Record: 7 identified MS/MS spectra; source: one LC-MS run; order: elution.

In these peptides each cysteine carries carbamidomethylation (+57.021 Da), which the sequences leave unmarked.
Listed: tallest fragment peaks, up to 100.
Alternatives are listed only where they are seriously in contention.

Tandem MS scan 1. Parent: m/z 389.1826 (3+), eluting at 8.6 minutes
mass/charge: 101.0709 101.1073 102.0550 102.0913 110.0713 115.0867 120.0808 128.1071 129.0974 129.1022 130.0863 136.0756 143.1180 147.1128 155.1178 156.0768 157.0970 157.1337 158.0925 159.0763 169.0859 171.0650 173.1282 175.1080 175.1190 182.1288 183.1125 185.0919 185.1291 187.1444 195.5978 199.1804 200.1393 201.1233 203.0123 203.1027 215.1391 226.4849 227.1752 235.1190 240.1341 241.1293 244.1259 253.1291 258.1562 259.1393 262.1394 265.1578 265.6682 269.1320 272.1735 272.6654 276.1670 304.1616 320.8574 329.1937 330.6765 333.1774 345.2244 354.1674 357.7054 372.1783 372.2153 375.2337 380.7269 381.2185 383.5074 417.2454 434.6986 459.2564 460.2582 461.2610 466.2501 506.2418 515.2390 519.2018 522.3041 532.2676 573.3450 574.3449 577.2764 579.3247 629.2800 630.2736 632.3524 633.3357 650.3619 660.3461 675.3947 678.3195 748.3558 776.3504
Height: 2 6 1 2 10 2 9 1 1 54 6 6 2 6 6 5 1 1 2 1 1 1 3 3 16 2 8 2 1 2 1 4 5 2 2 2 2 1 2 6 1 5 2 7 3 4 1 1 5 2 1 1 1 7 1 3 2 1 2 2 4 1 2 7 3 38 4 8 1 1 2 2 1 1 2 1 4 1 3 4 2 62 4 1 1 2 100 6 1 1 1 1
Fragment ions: 156.0768 -> y1 +H, 253.1291 -> y2 +P, 195.5978 -> y3(2+) +H, 269.1320 -> y4(2+) +F, 258.1562 -> b2 +TR, 515.2390 -> b4 +PC, 629.2800 -> b5 +N, 776.3504 -> b6 +F, 235.1190 -> y2-H2O, 372.1783 -> y3-H2O, 241.1293 -> b2-NH3, 748.3558 -> a6, 383.5074 -> parent-NH3(3+), 110.0713 -> imm H, 120.0808 -> imm F
Match: TRPCNFHPH
Posterior probability: 85%
Formula: C50H72N18O13S; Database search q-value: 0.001; Order taken from the database: T1-R2, P3-C4

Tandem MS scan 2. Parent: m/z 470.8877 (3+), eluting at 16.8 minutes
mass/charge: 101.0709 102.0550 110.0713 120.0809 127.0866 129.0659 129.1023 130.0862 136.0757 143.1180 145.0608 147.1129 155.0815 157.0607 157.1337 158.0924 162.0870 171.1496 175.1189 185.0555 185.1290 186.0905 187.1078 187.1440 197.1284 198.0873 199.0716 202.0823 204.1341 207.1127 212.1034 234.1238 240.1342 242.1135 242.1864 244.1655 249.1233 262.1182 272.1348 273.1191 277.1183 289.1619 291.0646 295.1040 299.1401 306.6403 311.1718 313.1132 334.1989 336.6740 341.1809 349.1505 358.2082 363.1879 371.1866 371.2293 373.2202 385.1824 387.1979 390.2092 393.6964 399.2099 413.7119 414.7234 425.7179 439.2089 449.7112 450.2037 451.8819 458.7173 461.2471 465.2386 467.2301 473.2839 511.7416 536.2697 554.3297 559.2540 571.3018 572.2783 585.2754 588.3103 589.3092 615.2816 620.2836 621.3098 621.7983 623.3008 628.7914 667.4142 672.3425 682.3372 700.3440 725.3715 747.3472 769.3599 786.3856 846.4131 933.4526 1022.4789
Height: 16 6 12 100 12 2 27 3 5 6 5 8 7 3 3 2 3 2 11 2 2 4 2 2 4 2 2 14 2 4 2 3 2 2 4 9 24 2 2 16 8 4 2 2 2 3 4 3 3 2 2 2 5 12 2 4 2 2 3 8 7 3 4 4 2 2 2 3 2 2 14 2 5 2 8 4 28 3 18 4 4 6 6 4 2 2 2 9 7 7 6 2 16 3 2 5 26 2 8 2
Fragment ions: 175.1189 -> y1 +R, 399.2099 -> y3 +SH, 536.2697 -> y4 +H, 623.3008 -> y5 +S, 425.7179 -> y7(2+) +NI, 1022.4789 -> y9 +GN[Deamidated], 511.7416 -> y9(2+), 585.2754 -> y10(2+) +F, 628.7914 -> y11(2+) +S, 451.8819 -> y12(3+) +P, 155.0815 -> b2 +GP, 242.1135 -> b3 +S, 158.0924 -> y1-NH3, 620.2836 -> y11-NH3(2+), 127.0866 -> a2, 110.0713 -> imm H, 120.0809 -> imm F
Match: GPSFGN[Deamidated]NISHSHR
Posterior probability: 85%
Formula: C59H87N21O20; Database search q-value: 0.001; Order taken from the database: G5-N6, N7-I8, S11-H12

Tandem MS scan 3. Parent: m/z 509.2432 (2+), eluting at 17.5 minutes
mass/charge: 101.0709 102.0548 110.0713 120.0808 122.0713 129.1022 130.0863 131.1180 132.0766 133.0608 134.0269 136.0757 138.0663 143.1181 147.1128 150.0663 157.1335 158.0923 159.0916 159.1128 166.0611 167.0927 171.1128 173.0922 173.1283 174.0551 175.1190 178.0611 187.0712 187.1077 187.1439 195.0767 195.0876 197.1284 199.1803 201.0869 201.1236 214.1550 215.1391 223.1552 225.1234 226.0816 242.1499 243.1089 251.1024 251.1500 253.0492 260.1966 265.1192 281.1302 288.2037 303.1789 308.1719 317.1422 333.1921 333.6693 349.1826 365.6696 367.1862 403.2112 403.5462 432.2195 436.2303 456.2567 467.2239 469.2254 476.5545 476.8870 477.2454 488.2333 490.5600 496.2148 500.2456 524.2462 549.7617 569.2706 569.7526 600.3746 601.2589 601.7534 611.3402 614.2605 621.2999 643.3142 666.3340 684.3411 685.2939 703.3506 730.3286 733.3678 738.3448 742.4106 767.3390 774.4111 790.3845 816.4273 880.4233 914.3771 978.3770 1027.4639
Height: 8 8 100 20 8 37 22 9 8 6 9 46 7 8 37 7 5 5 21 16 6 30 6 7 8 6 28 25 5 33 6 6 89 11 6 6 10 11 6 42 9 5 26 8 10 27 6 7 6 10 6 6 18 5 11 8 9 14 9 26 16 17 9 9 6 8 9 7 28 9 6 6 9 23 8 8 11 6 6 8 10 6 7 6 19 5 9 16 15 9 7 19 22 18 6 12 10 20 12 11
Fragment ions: 147.1128 -> y1 +K, 333.1921 -> y2 +W, 767.3390 -> y6, 880.4233 -> y7 +I, 251.1500 -> b2 +HI, 467.2239 -> b4 +TD, 614.2605 -> b5 +M[Oxidation], 685.2939 -> b6 +A, 129.1022 -> y1-H2O, 130.0863 -> y1-NH3, 816.4273 -> y7-CH4SO, 621.2999 -> b6-CH4SO, 223.1552 -> a2, 477.2454 -> parent-CH4SO(2+), 110.0713 -> imm H, 159.0916 -> imm W
Match: HITDM[Oxidation]AWK
Posterior probability: 85%
Formula: C45H68N12O13S; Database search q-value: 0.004; Order taken from the database: T3-D4

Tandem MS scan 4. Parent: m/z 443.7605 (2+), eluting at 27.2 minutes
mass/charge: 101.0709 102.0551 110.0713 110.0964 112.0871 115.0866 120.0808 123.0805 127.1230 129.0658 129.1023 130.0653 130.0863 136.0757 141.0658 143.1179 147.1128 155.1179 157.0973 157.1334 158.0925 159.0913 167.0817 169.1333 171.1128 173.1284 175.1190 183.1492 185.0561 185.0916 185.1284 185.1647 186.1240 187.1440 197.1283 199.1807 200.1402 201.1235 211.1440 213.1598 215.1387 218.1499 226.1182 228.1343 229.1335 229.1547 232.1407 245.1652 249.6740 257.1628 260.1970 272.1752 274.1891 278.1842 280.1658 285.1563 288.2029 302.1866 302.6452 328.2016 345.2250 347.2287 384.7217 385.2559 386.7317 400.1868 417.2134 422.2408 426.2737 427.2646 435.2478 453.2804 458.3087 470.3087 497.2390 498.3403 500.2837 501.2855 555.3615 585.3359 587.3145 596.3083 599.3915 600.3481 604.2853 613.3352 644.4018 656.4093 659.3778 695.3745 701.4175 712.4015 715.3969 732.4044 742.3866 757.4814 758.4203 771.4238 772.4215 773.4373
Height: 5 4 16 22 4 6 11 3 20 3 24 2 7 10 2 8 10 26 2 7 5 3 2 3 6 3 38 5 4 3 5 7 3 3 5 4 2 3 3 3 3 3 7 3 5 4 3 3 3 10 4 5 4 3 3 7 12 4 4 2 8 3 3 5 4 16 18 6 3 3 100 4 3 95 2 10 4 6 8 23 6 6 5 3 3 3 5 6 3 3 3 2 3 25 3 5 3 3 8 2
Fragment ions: 175.1190 -> y1 +R, 274.1891 -> y2 +V, 470.3087 -> y4 +PV, 585.3359 -> y5 +D, 732.4044 -> y6 +F, 155.1179 -> b1 +[Delta:H(2)C(2)]-K, 302.1866 -> b2 +F, 417.2134 -> b3 +D, 613.3352 -> b5 +PV, 712.4015 -> b6 +V, 158.0925 -> y1-NH3, 257.1628 -> y2-NH3, 453.2804 -> y4-NH3, 285.1563 -> b2-NH3, 400.1868 -> b3-NH3, 497.2390 -> b4-NH3, 596.3083 -> b5-NH3, 695.3745 -> b6-NH3, 127.1230 -> a1, 435.2478 -> parent-NH3(2+), 169.1333 -> internal PV-CO, 197.1283 -> internal PV, 112.0871 -> imm R-NH3, 120.0808 -> imm F
Match: [Delta:H(2)C(2)]-KFDPVVR
Posterior probability: 90%
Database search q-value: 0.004; Order taken from the database: P4-V5

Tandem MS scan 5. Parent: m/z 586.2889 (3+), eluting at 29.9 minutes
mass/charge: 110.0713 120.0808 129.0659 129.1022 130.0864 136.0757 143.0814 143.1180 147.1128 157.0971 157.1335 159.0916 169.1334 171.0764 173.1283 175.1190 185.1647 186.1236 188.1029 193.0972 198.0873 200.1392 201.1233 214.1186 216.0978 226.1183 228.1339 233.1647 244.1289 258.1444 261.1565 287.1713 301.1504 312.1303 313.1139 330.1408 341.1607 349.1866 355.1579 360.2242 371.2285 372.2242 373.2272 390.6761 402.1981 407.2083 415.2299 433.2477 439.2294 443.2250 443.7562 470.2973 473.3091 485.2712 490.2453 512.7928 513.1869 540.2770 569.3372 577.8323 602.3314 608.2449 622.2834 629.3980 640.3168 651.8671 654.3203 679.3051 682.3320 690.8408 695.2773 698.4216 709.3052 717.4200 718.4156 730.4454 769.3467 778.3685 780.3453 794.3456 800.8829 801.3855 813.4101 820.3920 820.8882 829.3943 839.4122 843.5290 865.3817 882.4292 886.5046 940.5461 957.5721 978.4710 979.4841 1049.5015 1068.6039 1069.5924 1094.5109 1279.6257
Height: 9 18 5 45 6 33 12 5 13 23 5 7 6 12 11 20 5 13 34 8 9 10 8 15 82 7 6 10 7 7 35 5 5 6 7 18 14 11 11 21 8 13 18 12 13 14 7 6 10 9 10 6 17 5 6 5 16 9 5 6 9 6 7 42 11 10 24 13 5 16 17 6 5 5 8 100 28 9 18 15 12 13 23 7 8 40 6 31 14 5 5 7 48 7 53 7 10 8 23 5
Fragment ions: 175.1190 -> y1 +R, 439.2294 -> y3 +YT, 540.2770 -> y4 +T, 654.3203 -> y5 +N, 769.3467 -> y6 +D, 882.4292 -> y7 +L, 979.4841 -> y8 +P, 490.2453 -> y8(2+), 1094.5109 -> y9 +D, 1279.6257 -> y11 +GK, 640.3168 -> y11(2+), 690.8408 -> y12(2+) +T, 800.8829 -> y14(2+) +GY, 829.3943 -> y15(2+) +G, 157.0971 -> b2 +VG, 214.1186 -> b3 +G, 778.3685 -> b8, 682.3320 -> y12-NH3(2+), 820.3920 -> y15-H2O(2+), 820.8882 -> y15-NH3(2+), 129.1022 -> a2, 186.1236 -> a3, 287.1713 -> internal TGK, 301.1504 -> internal GKD, 402.1981 -> internal TGKD, 136.0757 -> imm Y, 801.3855 -> y14(2+) isotope
Match: VGGYTGKDPLDNTYTR
Posterior probability: 99%
Formula: C76H117N21O27; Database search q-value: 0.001; Order taken from the database: G6-K7, Y14-T15

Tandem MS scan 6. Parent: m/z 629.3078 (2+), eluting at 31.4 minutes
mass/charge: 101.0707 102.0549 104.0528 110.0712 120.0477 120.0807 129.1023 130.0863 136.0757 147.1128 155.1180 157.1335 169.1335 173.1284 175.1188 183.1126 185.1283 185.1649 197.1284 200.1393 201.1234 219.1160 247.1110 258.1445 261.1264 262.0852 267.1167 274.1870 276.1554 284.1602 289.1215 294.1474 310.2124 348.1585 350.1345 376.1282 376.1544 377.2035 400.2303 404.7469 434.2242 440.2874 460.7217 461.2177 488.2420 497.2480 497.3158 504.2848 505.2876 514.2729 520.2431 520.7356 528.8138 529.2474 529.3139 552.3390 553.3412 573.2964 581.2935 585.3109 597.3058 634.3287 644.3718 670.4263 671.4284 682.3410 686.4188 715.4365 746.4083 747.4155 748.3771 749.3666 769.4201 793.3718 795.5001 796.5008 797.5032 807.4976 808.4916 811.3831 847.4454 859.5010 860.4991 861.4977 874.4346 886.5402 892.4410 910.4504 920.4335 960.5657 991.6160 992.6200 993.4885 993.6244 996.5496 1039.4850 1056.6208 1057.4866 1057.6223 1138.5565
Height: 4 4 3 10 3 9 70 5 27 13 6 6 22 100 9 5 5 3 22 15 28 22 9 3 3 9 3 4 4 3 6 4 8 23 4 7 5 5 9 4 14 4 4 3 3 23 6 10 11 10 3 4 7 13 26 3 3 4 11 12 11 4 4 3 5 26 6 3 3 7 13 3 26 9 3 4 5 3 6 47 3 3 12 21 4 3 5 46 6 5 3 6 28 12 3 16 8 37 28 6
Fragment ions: 147.1128 -> y1 +K, 276.1554 -> y2 +E, 377.2035 -> y3 +T, 434.2242 -> y4 +G, 581.2935 -> y5 +F, 682.3410 -> y6 +T, 811.3831 -> y7 +E, 910.4504 -> y8 +V, 1057.4866 -> y9 +M[Oxidation], 529.2474 -> y9(2+), 201.1234 -> b2 +SI, 348.1585 -> b3 +M[Oxidation], 129.1023 -> y1-H2O, 130.0863 -> y1-NH3, 258.1445 -> y2-H2O, 793.3718 -> y7-H2O, 892.4410 -> y8-H2O, 993.4885 -> y9-CH4SO, 1039.4850 -> y9-H2O, 497.2480 -> y9-CH4SO(2+), 520.2431 -> y9-H2O(2+), 520.7356 -> y9-NH3(2+), 183.1126 -> b2-H2O, 284.1602 -> b3-CH4SO, 173.1284 -> a2, 597.3058 -> parent-CH4SO(2+), 376.1544 -> internal M[Oxidation]VE, 102.0549 -> imm E, 104.0528 -> imm M, 120.0807 -> imm F
Match: SIM[Oxidation]VETFGTEK
Posterior probability: 99%
Formula: C54H88N12O20S; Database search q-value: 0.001; Order taken from the database: S1-I2

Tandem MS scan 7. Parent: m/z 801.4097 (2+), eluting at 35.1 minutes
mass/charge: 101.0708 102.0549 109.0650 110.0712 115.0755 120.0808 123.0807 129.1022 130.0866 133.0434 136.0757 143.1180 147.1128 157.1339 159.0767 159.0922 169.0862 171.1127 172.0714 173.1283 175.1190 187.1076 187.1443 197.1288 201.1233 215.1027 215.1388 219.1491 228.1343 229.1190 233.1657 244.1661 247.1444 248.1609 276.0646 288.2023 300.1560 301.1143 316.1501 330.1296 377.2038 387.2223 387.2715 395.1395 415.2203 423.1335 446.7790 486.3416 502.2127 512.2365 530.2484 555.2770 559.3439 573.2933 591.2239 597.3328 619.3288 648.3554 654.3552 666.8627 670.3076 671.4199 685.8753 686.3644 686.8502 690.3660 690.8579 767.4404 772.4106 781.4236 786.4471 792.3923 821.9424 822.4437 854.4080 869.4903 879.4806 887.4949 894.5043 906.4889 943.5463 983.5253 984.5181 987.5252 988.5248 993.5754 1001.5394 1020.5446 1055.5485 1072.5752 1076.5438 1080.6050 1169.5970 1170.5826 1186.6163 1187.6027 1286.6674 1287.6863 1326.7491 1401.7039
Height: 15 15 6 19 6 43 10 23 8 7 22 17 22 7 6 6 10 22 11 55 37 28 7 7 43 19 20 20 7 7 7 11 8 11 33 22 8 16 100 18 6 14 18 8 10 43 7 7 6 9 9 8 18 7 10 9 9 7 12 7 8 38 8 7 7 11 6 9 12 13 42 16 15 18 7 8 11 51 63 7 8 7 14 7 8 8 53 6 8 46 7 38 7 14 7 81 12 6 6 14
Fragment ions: 175.1190 -> y1 +R, 288.2023 -> y2 +I, 387.2715 -> y3 +V, 486.3416 -> y4 +V, 671.4199 -> y6 +GQ, 786.4471 -> y7 +N[Deamidated], 887.4949 -> y8 +T, 1001.5394 -> y9 +N, 1072.5752 -> y10 +A, 1187.6027 -> y11 +D, 1286.6674 -> y12 +V, 1401.7039 -> y13 +D, 201.1233 -> b2 +SL, 316.1501 -> b3 +D, 415.2203 -> b4 +V, 530.2484 -> b5 +D, 869.4903 -> y8-H2O, 983.5253 -> y9-H2O, 984.5181 -> y9-NH3, 1055.5485 -> y10-NH3, 1169.5970 -> y11-H2O, 1170.5826 -> y11-NH3, 512.2365 -> b5-H2O, 173.1283 -> a2, 387.2223 -> a4, 187.1076 -> internal DV-CO, 215.1027 -> internal DV, 228.1343 -> internal QV, 229.1190 -> internal LD, 301.1143 -> internal DAN, 330.1296 -> internal DVD, 101.0708 -> imm Q
Match: SLDVDANTN[Deamidated]GQVVIR
Posterior probability: 99%
Formula: C66H112N20O26; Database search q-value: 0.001; Order taken from the database: S1-L2, G10-Q11

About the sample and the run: The protease used was trypsin. Precursors were fragmented using HCD; instrument: Orbitrap Exploris 480.